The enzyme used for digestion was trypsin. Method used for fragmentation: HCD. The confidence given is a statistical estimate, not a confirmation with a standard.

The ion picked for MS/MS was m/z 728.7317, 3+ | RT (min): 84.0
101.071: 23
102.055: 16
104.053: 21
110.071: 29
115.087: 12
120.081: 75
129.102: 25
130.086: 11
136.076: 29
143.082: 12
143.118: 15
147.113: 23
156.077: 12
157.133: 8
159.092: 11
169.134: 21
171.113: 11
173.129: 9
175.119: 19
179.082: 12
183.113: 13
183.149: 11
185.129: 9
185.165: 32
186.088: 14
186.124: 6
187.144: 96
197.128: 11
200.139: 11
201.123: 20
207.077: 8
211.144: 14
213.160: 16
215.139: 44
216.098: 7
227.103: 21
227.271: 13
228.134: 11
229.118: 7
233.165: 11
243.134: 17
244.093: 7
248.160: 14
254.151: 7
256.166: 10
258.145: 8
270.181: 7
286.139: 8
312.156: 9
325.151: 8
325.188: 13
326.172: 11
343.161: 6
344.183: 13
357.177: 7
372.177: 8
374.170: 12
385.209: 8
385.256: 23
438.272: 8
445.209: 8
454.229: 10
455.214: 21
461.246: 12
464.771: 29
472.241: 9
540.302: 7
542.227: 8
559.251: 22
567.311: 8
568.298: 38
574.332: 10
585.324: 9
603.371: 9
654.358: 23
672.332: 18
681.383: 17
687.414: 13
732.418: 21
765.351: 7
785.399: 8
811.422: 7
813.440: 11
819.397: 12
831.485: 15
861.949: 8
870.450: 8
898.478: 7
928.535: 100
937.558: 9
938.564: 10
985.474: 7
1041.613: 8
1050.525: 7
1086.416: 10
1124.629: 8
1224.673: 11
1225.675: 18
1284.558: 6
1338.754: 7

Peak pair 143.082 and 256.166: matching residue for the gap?
For a gap of 113.084, the match is leucine or isoleucine (L/I), with residue mass 113.084.

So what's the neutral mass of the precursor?
The m/z less the proton mass (1.00728), all multiplied by 3, is 2183.173 Da.

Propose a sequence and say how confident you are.
AALESLPEFANLPVEELITK (99%)

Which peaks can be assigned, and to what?
imm. E = 102.055, a2 = 115.087, imm. F = 120.081, y1-H2O = 129.102, y1-NH3 = 130.086, b2 = 143.082, y1 = 147.113, y2 = 248.160, b3 = 256.166, internal NLP = 325.188, internal PVE = 326.172, internal EEL = 372.177, internal PEF = 374.170, b4 = 385.209, internal PEFA = 445.209, b5-H2O = 454.229, internal PVEE = 455.214, y8++ = 464.771, b5 = 472.241, internal PEFAN = 559.251, b6-H2O = 567.311, internal PVEEL = 568.298, b6 = 585.324, y5 = 603.371, internal PEFANL = 672.332, internal PVEELI = 681.383, y6 = 732.418, b8 = 811.422, y7 = 831.485, y8 = 928.535, y9 = 1041.613

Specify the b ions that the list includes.
b2, b3, b4, b5, b6 and b8.